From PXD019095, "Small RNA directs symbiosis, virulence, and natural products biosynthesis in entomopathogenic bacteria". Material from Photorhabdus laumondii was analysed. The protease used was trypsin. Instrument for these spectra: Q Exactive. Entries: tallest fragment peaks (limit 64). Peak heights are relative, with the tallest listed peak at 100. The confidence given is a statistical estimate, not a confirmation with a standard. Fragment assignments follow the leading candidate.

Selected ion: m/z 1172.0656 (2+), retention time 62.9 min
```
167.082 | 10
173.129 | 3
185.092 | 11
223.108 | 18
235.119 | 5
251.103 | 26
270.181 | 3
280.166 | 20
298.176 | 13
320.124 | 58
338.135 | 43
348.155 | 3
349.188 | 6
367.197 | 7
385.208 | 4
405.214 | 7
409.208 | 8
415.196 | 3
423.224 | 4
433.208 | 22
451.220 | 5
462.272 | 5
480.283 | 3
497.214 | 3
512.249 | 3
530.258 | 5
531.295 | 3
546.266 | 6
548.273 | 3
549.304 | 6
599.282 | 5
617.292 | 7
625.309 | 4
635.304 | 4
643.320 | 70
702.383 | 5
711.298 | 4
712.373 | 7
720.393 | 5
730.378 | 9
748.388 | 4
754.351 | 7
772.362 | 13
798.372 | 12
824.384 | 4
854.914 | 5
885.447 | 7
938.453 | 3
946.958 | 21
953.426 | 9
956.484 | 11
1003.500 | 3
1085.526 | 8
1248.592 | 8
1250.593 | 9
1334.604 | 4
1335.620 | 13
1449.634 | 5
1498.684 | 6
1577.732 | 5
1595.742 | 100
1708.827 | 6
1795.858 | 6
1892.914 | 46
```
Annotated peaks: 167.082 [internal PS-H2O] | 185.092 [internal PS] | 223.108 [a2] | 235.119 [internal PH] | 251.103 [b2] | 280.166 [internal SLP-H2O] | 298.176 [internal SLP] | 320.124 [b3-H2O] | 338.135 [b3] | 348.155 [internal PYS] | 385.208 [internal SLPS] | 409.208 [y3] | 423.224 [a4] | 433.208 [b4-H2O] | 451.220 [b4] | 497.214 [internal PHFD] | 530.258 [b5-H2O] | 546.266 [y4] | 548.273 [b5] | 617.292 [b6-H2O] | 625.309 [y5-H2O] | 635.304 [b6] | 643.320 [y5] | 711.298 [internal PYSYEA] | 720.393 [a7] | 730.378 [b7-H2O] | 748.388 [b7] | 754.351 [y6-H2O] | 772.362 [y6] | 798.372 [y13++] | 854.914 [y14++] | 885.447 [y7] | 946.958 [y16++] | 956.484 [y8] | 1003.500 [y17++] | 1085.526 [y9] | 1248.592 [y10] | 1335.620 [y11] | 1498.684 [y12] | 1577.732 [y13-H2O] | 1595.742 [y13] | 1708.827 [y14] | 1795.858 [y15] | 1892.914 [y16]
ID: SYSLPSLPYSYEALEPHFDK, probability 0.99
Modifications: none
Molecular formula: C110H155N23O34
Calculated mass: 2342.1107 Da
Intensity explained: 87%
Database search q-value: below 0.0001
Neutral mass: 2342.117 Da
Residues whose order the peaks leave open: S1-Y2, F18-K20